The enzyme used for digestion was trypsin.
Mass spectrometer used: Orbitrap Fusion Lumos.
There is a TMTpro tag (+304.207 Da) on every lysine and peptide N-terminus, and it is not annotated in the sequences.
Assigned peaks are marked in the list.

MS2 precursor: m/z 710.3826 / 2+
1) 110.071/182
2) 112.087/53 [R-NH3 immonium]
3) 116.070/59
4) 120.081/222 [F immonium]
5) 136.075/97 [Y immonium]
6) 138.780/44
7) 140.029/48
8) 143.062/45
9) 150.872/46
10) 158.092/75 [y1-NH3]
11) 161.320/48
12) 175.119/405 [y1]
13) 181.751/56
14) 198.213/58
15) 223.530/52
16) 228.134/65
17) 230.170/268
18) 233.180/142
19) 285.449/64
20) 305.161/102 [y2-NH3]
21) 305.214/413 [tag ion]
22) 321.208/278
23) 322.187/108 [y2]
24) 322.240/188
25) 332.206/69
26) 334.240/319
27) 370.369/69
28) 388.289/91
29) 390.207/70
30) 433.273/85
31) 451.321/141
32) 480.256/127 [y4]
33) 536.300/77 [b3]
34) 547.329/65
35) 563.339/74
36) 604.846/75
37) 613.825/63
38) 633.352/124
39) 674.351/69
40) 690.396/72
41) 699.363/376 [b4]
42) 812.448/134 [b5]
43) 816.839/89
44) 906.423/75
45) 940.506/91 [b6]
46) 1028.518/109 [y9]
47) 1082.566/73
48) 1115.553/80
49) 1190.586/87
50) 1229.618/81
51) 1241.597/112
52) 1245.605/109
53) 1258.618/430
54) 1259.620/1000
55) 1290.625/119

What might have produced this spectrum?
SGSYLQGTFR, secure

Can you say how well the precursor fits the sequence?
The m/z calculates to 710.3812, so the error is +2.0 ppm.

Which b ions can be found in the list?
b3, b4, b5 and b6.

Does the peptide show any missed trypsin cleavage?
Zero.